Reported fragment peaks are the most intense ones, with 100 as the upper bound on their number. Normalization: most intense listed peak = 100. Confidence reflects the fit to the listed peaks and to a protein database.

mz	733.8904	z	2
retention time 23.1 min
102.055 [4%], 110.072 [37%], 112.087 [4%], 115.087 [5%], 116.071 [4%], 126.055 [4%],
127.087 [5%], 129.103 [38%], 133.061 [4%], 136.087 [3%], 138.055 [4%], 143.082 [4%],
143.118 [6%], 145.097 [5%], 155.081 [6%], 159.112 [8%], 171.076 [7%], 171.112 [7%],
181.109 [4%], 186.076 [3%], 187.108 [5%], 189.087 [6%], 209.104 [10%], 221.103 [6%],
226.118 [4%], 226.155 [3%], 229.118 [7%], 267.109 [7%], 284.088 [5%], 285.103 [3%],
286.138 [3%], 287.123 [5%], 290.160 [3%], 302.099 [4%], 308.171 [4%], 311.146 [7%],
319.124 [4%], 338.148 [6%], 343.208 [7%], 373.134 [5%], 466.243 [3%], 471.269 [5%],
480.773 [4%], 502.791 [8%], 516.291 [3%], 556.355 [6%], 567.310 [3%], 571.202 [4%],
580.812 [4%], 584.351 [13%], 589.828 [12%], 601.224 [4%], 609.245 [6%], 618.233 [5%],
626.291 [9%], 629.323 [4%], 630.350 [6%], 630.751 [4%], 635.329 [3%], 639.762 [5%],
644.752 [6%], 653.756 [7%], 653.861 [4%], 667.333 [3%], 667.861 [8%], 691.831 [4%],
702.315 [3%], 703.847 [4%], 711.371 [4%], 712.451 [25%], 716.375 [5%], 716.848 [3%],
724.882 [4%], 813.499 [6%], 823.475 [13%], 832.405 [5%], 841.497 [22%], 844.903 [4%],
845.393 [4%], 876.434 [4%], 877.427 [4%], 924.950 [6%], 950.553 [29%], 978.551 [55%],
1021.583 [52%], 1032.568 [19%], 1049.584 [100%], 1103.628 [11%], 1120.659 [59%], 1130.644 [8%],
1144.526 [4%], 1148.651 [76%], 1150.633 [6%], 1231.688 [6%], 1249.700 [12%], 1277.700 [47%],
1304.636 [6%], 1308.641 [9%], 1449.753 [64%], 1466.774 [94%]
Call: none found
Precursor neutral mass: 1465.766 Da

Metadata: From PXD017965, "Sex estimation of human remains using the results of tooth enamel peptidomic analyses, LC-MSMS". The sample comes from Homo sapiens. The study tests whether LC-MS/MS peptidomics of tooth enamel can estimate the sex of human remains by detecting X- and Y-chromosome amelogenin peptides. Teeth from 23 individuals of different archaeological age, preservation state and tooth generation (deciduous and permanent) were acid-etched and analysed. Two teeth were etched three times in succession; the others were etched once. The sample: material: tooth enamel (archaeological remains). No protease was used to prepare these peptides. Instrument of acquisition: Q Exactive.